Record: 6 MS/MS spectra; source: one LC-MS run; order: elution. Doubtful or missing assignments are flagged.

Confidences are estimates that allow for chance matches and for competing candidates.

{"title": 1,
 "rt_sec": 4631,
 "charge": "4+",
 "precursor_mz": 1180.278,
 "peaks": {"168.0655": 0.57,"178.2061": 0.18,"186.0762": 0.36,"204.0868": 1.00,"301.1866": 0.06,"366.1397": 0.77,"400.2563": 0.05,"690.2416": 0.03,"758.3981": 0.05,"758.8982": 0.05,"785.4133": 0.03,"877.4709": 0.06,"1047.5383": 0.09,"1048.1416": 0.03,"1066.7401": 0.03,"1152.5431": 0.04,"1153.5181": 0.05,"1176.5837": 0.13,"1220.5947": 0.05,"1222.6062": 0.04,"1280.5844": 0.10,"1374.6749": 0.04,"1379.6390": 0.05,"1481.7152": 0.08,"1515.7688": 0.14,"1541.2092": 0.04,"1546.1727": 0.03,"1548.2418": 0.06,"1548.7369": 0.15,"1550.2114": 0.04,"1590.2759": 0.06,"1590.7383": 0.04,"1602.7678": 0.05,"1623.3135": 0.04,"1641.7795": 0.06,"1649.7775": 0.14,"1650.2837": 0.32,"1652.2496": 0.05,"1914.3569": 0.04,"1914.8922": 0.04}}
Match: LSVDKNQYVEPEN[Glycan:HexNAc4Hex5]VTVQC[Carbamidomethyl]DSGYGIVGPK [high]
Explained intensity: 77%
Neutral mass: 4717.083 Da
Fragment matches:
- 204.0868: oxonium HexNAc
- 366.1397: oxonium HexHexNAc
- 168.0655: oxonium HexNAc-2H2O
- 186.0762: oxonium HexNAc-H2O
- 1650.2837: Y1++ 13C
- 1548.7369: Y0++ 13C
- 1649.7775: Y1++
- 1176.5837: b10
- 1280.5844: y12
- 1047.5383: b9
- 877.4709: y9
- 1548.2418: Y0++
- 301.1866: y3
- 1379.6390: y13
- 400.2563: y4
- 1153.5181: b20++
- 1152.5431: y11
- 785.4133: b7

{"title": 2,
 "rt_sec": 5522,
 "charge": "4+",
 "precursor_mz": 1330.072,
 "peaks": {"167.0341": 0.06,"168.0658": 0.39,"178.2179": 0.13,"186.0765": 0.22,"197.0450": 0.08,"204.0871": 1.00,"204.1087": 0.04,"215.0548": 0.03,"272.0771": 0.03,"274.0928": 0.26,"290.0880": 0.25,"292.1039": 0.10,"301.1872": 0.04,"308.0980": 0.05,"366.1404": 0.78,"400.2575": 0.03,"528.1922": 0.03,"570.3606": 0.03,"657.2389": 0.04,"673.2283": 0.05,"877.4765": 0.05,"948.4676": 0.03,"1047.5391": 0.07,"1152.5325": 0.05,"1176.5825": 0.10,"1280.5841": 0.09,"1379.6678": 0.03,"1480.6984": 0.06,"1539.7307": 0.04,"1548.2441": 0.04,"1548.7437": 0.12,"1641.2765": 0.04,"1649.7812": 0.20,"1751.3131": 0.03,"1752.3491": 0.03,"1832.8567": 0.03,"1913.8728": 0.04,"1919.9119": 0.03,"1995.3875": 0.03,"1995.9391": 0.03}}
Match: LSVDKNQYVEPEN[Glycan:HexNAc4Hex5NeuAc1NeuGc1]VTVQC[Carbamidomethyl]DSGYGIVGPK picked at isotope +1 [high]
Explained intensity: 86%
Neutral mass: 5316.259 Da (M+1 peak)
Fragment matches:
- 204.0871: oxonium HexNAc
- 366.1404: oxonium HexHexNAc
- 168.0658: oxonium HexNAc-2H2O
- 274.0928: oxonium NeuAc-H2O
- 290.0880: oxonium NeuGc-H2O
- 186.0765: oxonium HexNAc-H2O
- 1649.7812: Y1++
- 1548.7437: Y0++ 13C
- 1176.5825: b10
- 292.1039: oxonium NeuAc
- 1280.5841: y12
- 1047.5391: b9
- 1480.6984: y14
- 877.4765: y9
- 1152.5325: y11
- 308.0980: oxonium NeuGc
- 657.2389: oxonium HexHexNAcNeuAc
- 301.1872: y3
- 1548.2441: Y0++
- 1751.3131: Y2++
- 528.1922: oxonium Hex2HexNAc
- 400.2575: y4
- 570.3606: y6
- 1379.6678: y13
- 948.4676: b8
- 1919.9119: y18

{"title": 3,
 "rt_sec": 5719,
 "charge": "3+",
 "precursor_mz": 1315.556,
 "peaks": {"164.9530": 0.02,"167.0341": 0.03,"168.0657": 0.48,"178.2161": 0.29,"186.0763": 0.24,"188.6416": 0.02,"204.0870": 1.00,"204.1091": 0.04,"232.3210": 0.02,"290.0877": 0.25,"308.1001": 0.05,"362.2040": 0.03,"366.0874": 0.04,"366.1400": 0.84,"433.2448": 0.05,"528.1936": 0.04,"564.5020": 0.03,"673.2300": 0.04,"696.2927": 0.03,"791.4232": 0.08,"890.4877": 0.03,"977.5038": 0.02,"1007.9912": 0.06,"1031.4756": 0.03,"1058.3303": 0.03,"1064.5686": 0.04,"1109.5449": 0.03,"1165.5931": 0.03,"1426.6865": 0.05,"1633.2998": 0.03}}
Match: VIDFN[Glycan:HexNAc4Hex5NeuGc1]C[Carbamidomethyl]TTSSVSSALANTK [high]
Explained intensity: 83%
Protein: Histidine-rich glycoprotein (HRG, F6ZZL9)
Residues: 121-139
Neutral mass: 3943.646 Da
Fragment matches:
- 204.0870: oxonium HexNAc
- 366.1400: oxonium HexHexNAc
- 168.0657: oxonium HexNAc-2H2O
- 290.0877: oxonium NeuGc-H2O
- 186.0763: oxonium HexNAc-H2O
- 791.4232: y8
- 1007.9912: Y0++
- 308.1001: oxonium NeuGc
- 433.2448: y4
- 1426.6865: y14
- 1064.5686: y11
- 528.1936: oxonium Hex2HexNAc
- 1165.5931: y12
- 1109.5449: Y1++
- 362.2040: y3
- 890.4877: y9

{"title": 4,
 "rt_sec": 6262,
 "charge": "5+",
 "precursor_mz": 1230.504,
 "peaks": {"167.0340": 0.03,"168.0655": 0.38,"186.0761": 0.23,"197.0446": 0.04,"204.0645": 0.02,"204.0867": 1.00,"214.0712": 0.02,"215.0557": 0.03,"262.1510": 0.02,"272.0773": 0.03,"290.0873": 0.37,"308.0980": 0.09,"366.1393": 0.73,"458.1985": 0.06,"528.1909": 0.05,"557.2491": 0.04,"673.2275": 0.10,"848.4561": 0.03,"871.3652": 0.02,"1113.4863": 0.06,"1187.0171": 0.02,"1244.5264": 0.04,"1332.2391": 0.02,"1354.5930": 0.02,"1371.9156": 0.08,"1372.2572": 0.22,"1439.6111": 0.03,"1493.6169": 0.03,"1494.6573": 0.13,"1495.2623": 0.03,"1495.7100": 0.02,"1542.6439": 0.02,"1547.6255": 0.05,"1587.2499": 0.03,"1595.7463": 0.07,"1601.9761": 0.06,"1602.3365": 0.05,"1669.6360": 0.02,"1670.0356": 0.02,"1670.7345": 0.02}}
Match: unknown
Neutral mass: 6147.484 Da

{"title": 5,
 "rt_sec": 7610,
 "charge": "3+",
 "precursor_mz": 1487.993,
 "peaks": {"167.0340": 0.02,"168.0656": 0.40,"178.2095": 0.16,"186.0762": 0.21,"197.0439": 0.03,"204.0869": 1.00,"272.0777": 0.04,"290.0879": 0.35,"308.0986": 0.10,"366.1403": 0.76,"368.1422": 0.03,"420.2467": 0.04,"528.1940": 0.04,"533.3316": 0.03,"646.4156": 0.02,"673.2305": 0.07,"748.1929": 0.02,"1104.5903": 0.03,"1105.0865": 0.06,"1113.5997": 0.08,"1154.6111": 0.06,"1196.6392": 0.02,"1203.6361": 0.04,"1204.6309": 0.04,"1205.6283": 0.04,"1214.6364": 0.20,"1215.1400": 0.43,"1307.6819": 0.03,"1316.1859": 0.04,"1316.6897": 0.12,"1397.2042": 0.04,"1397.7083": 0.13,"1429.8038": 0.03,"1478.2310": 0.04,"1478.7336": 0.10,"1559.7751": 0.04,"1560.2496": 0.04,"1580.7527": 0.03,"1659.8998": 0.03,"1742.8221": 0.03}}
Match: HN[Glycan:HexNAc4Hex5NeuGc2]LTTGATLINEQWLLTTAK [high]
Explained intensity: 79%
Protein: Haptoglobin (DHODH, F6Z0R5)
Residues: 125-144
Neutral mass: 4460.957 Da
Fragment matches:
- 204.0869: oxonium HexNAc
- 366.1403: oxonium HexHexNAc
- 1215.1400: Y1++ 13C
- 168.0656: oxonium HexNAc-2H2O
- 290.0879: oxonium NeuGc-H2O
- 186.0762: oxonium HexNAc-H2O
- 1214.6364: Y1++
- 308.0986: oxonium NeuGc
- 1478.7336: Y4++ 13C
- 1478.2310: Y4++
- 420.2467: y4
- 528.1940: oxonium Hex2HexNAc
- 1205.6283: y10 13C2
- 1316.1859: Y2++
- 1397.2042: Y3++
- 1204.6309: y10 13C
- 1203.6361: y10
- 533.3316: y5
- 1429.8038: y12
- 646.4156: y6

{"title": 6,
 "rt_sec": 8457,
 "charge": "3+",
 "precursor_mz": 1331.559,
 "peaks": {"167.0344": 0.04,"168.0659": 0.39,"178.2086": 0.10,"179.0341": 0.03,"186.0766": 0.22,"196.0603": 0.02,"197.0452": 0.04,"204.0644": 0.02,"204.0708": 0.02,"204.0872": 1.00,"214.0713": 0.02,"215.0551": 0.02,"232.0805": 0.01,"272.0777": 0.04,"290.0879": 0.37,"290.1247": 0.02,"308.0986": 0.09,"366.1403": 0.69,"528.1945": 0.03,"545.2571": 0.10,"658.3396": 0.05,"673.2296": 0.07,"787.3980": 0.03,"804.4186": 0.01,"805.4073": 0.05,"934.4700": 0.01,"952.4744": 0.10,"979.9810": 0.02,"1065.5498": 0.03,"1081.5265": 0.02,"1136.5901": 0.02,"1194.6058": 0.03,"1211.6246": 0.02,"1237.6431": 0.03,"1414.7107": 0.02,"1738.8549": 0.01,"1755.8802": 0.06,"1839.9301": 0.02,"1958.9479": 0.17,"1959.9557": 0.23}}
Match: YLGN[Glycan:HexNAc4Hex5NeuGc2]ATAIFFLPDEGK [high]
Explained intensity: 89%
Neutral mass: 3991.655 Da
Fragment matches:
- 204.0872: oxonium HexNAc
- 366.1403: oxonium HexHexNAc
- 168.0659: oxonium HexNAc-2H2O
- 290.0879: oxonium NeuGc-H2O
- 1959.9557: Y1 13C
- 186.0766: oxonium HexNAc-H2O
- 1958.9479: Y1
- 545.2571: y5
- 952.4744: y8
- 308.0986: oxonium NeuGc
- 1755.8802: Y0
- 805.4073: y7
- 658.3396: y6
- 528.1945: oxonium Hex2HexNAc
- 1065.5498: y9
- 1194.6058: b11-NH3
- 787.3980: b8-NH3
- 1237.6431: y11
- 1211.6246: b11
- 1136.5901: y10
- 1081.5265: b10-NH3
- 979.9810: Y1++
- 934.4700: b9-NH3
- 804.4186: b8

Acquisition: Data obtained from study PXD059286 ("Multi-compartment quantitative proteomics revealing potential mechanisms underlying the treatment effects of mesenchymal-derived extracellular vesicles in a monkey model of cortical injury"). Source organism: Macaca mulatta. Sample details: material: depleted plasma; health: cortical injury of primary motor cortex; time: 14 days after injury (before second infusion). Proteolysis: trypsin. The instrument in this experiment was Orbitrap Fusion Lumos; ions were fragmented by HCD.